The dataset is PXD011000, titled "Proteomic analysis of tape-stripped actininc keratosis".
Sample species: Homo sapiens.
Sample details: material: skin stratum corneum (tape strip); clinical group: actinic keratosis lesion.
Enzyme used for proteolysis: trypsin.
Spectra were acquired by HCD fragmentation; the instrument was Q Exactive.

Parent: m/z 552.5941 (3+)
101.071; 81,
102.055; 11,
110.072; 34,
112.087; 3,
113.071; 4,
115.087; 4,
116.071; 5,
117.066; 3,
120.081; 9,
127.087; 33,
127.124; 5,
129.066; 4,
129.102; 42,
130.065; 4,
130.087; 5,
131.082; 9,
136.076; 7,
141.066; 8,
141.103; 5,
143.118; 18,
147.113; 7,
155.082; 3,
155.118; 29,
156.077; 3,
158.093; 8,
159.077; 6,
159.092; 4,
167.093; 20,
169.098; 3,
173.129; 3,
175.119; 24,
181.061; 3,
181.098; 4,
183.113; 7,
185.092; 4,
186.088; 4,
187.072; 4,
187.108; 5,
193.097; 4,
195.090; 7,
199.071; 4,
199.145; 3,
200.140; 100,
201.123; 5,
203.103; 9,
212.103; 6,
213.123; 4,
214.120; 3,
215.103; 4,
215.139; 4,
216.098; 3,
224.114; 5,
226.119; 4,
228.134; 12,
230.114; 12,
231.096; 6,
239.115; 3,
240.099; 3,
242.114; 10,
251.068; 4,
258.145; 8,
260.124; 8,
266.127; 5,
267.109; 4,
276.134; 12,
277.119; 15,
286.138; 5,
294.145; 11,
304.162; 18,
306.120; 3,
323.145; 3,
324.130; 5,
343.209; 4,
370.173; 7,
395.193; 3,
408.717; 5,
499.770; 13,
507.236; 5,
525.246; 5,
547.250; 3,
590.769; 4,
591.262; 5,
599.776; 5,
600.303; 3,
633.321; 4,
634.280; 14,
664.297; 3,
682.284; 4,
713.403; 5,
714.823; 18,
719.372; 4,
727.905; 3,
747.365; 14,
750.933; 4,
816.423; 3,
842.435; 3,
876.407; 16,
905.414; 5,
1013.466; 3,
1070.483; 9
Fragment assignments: 175.119 -> y1, 304.162 -> y2, 547.250 -> y4, 634.280 -> y5, 747.365 -> y6, 876.407 -> y7, 1013.466 -> y8, 507.236 -> y8^2, 1070.483 -> y9, 599.776 -> y10^2, 664.297 -> y11^2, 714.823 -> y12^2, 129.066 -> b1, 228.134 -> b2, 158.093 -> y1-NH3, 590.769 -> y10-H2O^2, 591.262 -> y10-NH3^2, 101.071 -> a1, 200.140 -> a2, 167.093 -> GH-CO internal, 173.129 -> VT-CO internal, 183.113 -> VT-H2O internal, 186.088 -> QG internal, 195.090 -> GH internal, 201.123 -> VT internal, 203.103 -> TE-CO internal, 231.096 -> TE internal, 239.115 -> HE-CO internal, 267.109 -> HE internal, 306.120 -> GHE-H2O internal, 323.145 -> QGH internal, 324.130 -> GHE internal, 102.055 -> E immonium, 110.072 -> H immonium, 112.087 -> R-NH3 immonium
Interpretation: [Carbamidomethyl]-AVTEQGHELSNEER (strong)
Formula: C66H106N22O28; Monoisotopic mass: 1654.7547 Da; Matched intensity: 51%; Bond coverage: 12 of 13; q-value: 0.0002; Source protein: 14-3-3 protein beta/alpha (YWHAB, P31946); Residues the ladder does not order: N11-E12